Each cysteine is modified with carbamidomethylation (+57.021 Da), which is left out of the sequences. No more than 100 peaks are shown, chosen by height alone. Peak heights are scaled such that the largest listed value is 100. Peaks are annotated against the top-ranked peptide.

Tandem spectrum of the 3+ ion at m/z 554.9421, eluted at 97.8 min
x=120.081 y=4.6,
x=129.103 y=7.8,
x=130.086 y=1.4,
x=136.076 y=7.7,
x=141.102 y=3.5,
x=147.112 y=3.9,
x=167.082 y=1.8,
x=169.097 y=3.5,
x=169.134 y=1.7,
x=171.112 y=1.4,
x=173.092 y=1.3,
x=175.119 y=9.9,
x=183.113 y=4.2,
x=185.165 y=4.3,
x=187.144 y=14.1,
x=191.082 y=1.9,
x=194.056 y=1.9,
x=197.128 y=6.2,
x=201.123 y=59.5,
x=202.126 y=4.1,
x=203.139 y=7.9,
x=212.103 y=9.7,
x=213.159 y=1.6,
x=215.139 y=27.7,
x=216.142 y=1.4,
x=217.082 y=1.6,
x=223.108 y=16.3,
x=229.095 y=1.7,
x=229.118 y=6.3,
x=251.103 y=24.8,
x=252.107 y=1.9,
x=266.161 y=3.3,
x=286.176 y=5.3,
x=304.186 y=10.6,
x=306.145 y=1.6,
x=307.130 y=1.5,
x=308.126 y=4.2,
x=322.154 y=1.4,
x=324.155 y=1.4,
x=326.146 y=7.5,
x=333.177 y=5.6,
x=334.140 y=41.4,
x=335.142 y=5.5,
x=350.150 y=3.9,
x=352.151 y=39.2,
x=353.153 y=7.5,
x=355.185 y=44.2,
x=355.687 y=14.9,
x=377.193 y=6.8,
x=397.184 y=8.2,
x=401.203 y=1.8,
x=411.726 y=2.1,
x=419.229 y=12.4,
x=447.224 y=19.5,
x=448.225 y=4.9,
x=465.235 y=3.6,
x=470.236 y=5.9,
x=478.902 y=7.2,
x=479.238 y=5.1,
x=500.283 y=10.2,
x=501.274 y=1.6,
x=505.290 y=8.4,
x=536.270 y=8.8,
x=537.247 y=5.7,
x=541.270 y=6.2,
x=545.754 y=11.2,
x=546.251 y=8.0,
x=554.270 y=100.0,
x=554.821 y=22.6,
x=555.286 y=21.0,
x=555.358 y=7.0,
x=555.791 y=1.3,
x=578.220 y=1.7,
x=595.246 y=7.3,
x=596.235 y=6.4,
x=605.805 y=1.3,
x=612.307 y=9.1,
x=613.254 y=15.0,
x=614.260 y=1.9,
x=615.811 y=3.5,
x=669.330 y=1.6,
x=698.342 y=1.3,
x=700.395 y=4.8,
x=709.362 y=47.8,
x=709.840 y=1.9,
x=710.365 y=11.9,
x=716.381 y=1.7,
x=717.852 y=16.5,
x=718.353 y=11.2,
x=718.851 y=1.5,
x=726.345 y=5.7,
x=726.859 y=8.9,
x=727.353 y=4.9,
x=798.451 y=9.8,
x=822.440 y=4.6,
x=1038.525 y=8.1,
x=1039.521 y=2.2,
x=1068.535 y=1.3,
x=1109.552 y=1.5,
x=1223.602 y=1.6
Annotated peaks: a2 at 201.123; a2 isotope at 202.126; b2 at 229.118; int PNN at 326.146; y3 at 333.177; y7++ at 355.185; y7++ isotope at 355.687; int PAAH at 377.193; int PNNA at 397.184; int ASEI at 401.203; y8++ at 411.726; y4 at 470.236; y14+++ at 478.902; y14+++ isotope at 479.238; int PAAHK at 505.290; y5 at 541.270; y6 at 612.307; int PNNASE at 613.254; int PNNASE isotope at 614.260; y13++ at 669.330; y7 at 709.362; y7 isotope at 710.365; y14++ at 717.852; y14++ isotope at 718.353; y14++ 2nd isotope at 718.851; y8 at 822.440; y10 at 1038.525; y10 isotope at 1039.521; y11 at 1109.552; y12 at 1223.602
Possible sequences:
  DLPNNASEIPAAHKGE (prob. 0.99)
Mods: none | Molecular formula: C70H111N21O26 | Monoisotopic mass: 1661.8009 Da | Error: +2.1 ppm | Bond coverage: 11 of 15 | Measured neutral mass: 1661.804 Da | Cleavage: one end was not made by the enzyme | Stretches of unproven order: D1-L2, S7-E8, K14-E16

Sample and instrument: Digestion enzyme: trypsin. Mass spectrometer Q Exactive, fragmentation HCD.